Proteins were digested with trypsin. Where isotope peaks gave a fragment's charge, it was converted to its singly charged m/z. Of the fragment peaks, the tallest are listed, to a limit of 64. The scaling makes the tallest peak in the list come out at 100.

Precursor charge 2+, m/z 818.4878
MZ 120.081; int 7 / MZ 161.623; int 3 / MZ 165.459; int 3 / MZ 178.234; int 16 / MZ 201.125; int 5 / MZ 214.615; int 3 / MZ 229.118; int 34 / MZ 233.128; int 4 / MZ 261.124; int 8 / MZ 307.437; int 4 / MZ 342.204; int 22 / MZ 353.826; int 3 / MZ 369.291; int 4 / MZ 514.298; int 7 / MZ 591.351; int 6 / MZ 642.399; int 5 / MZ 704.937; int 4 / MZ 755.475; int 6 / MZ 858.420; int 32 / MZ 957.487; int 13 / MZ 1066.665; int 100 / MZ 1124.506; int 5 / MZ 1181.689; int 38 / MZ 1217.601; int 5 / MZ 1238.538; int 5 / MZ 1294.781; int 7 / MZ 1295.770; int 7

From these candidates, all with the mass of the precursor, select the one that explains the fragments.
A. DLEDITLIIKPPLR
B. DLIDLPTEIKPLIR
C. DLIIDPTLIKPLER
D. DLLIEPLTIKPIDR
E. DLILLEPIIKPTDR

C, DLIIDPTLIKPLER.

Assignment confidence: confident
Peak identities: 1066.665 -> y9, 1181.689 -> y10, 229.118 -> b2, 342.204 -> b3, 514.298 -> y4, 1294.781 -> y11, 591.351 -> y10²⁺, 755.475 -> y6, 642.399 -> y5, 201.125 -> a2